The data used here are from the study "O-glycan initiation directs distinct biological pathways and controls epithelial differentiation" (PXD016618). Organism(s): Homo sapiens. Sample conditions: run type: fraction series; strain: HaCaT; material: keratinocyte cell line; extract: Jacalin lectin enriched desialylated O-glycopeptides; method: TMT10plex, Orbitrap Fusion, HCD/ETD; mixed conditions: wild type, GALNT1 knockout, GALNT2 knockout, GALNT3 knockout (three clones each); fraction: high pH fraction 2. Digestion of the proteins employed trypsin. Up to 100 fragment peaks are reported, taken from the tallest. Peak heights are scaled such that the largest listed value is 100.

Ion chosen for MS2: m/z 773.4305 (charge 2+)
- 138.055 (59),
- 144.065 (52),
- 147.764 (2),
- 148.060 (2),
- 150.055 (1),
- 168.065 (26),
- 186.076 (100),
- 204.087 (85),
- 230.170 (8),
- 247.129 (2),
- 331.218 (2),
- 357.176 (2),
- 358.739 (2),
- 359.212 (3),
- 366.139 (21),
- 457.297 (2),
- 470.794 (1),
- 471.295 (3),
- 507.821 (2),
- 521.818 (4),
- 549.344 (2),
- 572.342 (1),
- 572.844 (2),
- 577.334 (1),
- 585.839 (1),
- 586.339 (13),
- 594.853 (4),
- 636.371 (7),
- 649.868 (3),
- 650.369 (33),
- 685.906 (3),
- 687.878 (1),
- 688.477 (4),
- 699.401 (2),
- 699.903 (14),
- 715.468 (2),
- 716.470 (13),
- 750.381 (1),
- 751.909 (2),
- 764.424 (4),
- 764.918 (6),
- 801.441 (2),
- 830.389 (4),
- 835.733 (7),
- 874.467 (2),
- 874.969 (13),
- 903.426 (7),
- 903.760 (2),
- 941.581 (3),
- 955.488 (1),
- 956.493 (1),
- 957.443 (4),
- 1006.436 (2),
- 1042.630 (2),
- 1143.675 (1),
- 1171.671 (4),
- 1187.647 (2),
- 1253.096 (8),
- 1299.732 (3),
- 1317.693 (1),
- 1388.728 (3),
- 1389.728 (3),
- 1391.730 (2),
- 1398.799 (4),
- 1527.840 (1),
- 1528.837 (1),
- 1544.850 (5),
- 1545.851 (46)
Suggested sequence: [TMT6plex]-EK[TMT6plex]PQTEQVE (prob. 98%)
Mass error: +0.8 ppm
Share of listed intensity explained: 29%
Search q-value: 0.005
Source protein: Protein-tyrosine sulfotransferase 1 (TPST1, O60507)
Protein positions: 362-370
Observed mass: 1544.846 Da
Order taken from the database: P3-Q4
Annotated peaks: parent 1545.85, b7(2+) 650.37, b8(2+) 699.90, b2 716.47, b6(2+) 586.34, whole tag 230.17, parent-17(2+) 764.92, b6 1171.67, parent-18(2+) 764.42, b5(2+) 521.82, b8 1398.80, y7 830.39, a2 688.48, b1 359.21, b4 941.58, b4(2+) 471.30, b7 1299.73, y8 1187.65, y2 247.13, y3-18 357.18, y1 148.06, b5 1042.63, a1 331.22, b6-18(2+) 577.33, a6 1143.68